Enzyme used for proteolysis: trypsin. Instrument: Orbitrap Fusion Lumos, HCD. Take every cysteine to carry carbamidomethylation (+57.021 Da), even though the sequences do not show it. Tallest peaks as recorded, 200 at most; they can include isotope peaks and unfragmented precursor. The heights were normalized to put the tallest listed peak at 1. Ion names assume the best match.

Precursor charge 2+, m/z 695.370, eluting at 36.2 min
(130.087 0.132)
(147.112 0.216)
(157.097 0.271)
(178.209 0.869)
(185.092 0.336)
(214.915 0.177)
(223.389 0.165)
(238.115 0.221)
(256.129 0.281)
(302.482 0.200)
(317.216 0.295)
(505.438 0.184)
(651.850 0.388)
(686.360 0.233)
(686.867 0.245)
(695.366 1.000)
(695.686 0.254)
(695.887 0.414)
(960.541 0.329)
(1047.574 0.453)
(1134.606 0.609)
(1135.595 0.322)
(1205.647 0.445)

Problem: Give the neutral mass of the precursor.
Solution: Using (m/z − 1.00728) × 2, the mass is 1388.725 Da.

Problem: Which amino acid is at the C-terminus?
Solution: Lysine, written K.

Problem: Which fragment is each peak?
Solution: y1-NH3 = 130.087 | y1 = 147.112 | a2 = 157.097 | b2 = 185.092 | b3-H2O = 238.115 | b3 = 256.129 | y3 = 317.216 | y12²⁺ = 651.850 | parent-H2O²⁺ = 686.360 | parent-H2O²⁺ 13C = 686.867 | parent²⁺ = 695.366 | y8 = 960.541 | y9 = 1047.574 | y10 = 1134.606 | y11 = 1205.647

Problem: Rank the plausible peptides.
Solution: SPASSSSK(gg)NLAVK, probability 99%

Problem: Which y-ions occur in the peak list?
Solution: y1, y3, y8, y9, y10, y11 and y12.

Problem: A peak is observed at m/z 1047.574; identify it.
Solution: Assignment for m/z 1047.574: y9, i.e. the last 9 residues (SSSKNLAVK), charge 1+.